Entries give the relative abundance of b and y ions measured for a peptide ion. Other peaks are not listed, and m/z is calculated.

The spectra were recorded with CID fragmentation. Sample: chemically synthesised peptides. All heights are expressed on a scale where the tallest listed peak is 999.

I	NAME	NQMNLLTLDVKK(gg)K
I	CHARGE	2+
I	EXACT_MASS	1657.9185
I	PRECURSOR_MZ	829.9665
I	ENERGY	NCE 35
#m/z (Th), Height, Annotation
243.109, 160, b2
374.149, 160, b3
389.251, 150, y2
422.766, 30, y6 2+
473.290, 50, y7 2+
488.192, 100, b4
517.346, 150, y3
529.832, 70, y8 2+
586.374, 90, y9 2+
601.276, 430, b5
616.414, 699, y4
635.845, 50, b11 2+
643.396, 100, y10 2+
708.916, 460, y11 2+
714.360, 320, b6
731.441, 500, y5
756.914, 290, b12 2+
772.945, 749, y12 2+
815.408, 90, b7
844.525, 390, y6
928.492, 130, b8
945.573, 999, y7
1043.519, 190, b9
1058.657, 699, y8
1142.587, 80, b10
1171.741, 150, y9
1270.682, 40, b11
1285.784, 210, y10
1416.824, 380, y11
1512.820, 60, b12
END

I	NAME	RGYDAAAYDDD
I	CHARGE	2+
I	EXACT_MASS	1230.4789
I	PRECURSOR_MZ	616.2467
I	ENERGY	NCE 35
#m/z (Th), Height, Annotation
214.130, 20, b2
249.072, 110, y2
353.169, 30, b7 2+
364.099, 300, y3
377.193, 50, b3
434.701, 250, b8 2+
492.220, 180, b4
527.162, 919, y4
549.728, 919, b10 2+
563.257, 240, b5
598.199, 879, y5
634.294, 500, b6
669.236, 120, y6
705.331, 999, b7
740.273, 50, y7
855.300, 20, y8
868.395, 869, b8
983.422, 330, b9
1098.449, 50, b10
END

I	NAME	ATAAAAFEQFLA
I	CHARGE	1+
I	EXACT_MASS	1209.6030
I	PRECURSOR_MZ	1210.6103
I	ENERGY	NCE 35
#m/z (Th), Height, Annotation
604.309, 40, b7
733.352, 60, b8
754.377, 40, y6
825.414, 10, y7
861.410, 140, b9
896.451, 20, y8
967.488, 10, y9
1008.479, 779, b10
1121.563, 999, b11
1139.573, 50, y11
END

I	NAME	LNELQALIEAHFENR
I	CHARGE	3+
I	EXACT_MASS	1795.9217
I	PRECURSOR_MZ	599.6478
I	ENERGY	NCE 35
#m/z (Th), Height, Annotation
175.119, 36, y1
228.134, 71, b2
289.162, 250, y2
351.670, 107, y5 2+
357.177, 107, b3
387.188, 214, y6 2+
418.204, 161, y3
451.709, 303, y7 2+
470.261, 143, b4
508.251, 999, y8 2+
564.793, 89, y9 2+
565.273, 749, y4
664.341, 660, y11 2+
669.357, 54, b6
690.370, 107, b12 2+
702.332, 731, y5
720.883, 250, y12 2+
773.369, 874, y6
782.441, 161, b7
785.405, 785, y13 2+
842.426, 89, y14 2+
902.411, 428, y7
1015.496, 161, y8
1024.567, 36, b9
END

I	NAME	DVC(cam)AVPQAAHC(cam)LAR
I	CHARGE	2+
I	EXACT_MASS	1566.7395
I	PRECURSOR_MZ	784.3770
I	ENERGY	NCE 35
#m/z (Th), Height, Annotation
359.240, 20, y3
375.133, 50, b3
446.170, 200, b4
512.261, 120, y9 2+
519.271, 30, y4
545.239, 110, b5
561.795, 20, y10 2+
597.314, 20, y11 2+
656.330, 50, y5
661.803, 10, b12 2+
677.329, 90, y12 2+
727.367, 90, y6
798.404, 30, y7
841.387, 10, b8
912.424, 20, b9
926.463, 10, y8
1023.515, 999, y9
1049.483, 20, b10
1122.584, 50, y10
1193.621, 20, y11
1322.598, 10, b12
1393.635, 10, b13
END